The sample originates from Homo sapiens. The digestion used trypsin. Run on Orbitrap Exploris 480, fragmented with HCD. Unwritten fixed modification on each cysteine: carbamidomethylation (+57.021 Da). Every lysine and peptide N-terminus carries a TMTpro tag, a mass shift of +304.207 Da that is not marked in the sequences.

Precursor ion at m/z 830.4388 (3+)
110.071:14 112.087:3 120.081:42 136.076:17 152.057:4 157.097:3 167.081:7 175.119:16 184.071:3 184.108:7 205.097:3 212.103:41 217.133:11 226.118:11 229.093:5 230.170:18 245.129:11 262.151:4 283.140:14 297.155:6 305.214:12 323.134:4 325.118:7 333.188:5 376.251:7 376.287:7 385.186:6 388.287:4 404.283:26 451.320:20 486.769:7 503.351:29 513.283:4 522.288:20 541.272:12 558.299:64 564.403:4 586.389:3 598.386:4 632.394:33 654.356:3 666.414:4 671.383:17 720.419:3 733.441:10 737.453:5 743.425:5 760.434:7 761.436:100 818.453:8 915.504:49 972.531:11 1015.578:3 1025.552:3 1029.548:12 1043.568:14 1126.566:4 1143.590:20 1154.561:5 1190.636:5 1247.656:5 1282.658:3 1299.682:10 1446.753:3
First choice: VVEEPNAFGVNNPFLPQASR, probability 99%
Molecular formula: C106[13C]7H174N28[15N]2O33
Calculated mass: 2488.3035 Da
Source protein: N-acetylglucosamine-1-phosphotransferase subunit gamma (GNPTG, Q9UJJ9)
Residues: 29-48
Taxon: Homo sapiens
Observed mass: 2488.295 Da
Residues the ladder does not order: P5-N6, P16-Q17
Annotation: {"112.087": "immonium R-NH3", "120.081": "immonium F", "157.097": "internal GV", "175.119": "y1", "184.108": "internal PN-CO", "205.097": "internal FG", "212.103": "internal PN", "217.133": "internal PF-CO", "226.118": "internal PQ", "229.093": "internal NN", "245.129": "internal PF", "262.151": "y2", "283.140": "internal PNA", "297.155": "internal PQA", "305.214": "whole tag", "333.188": "y3", "376.287": "a1", "404.283": "b1", "503.351": "b2", "541.272": "y5-NH3", "558.299": "y5", "632.394": "b3", "654.356": "y6-NH3", "671.383": "y6", "733.441": "a4", "743.425": "b4-H2O", "761.436": "b4", "818.453": "y7", "915.504": "y8", "972.531": "b6", "1015.578": "a7", "1025.552": "b7-H2O", "1029.548": "y9", "1043.568": "b7", "1126.566": "y10-NH3", "1143.590": "y10", "1190.636": "b8", "1247.656": "b9", "1282.658": "y12-NH3", "1299.682": "y12", "1446.753": "y13"}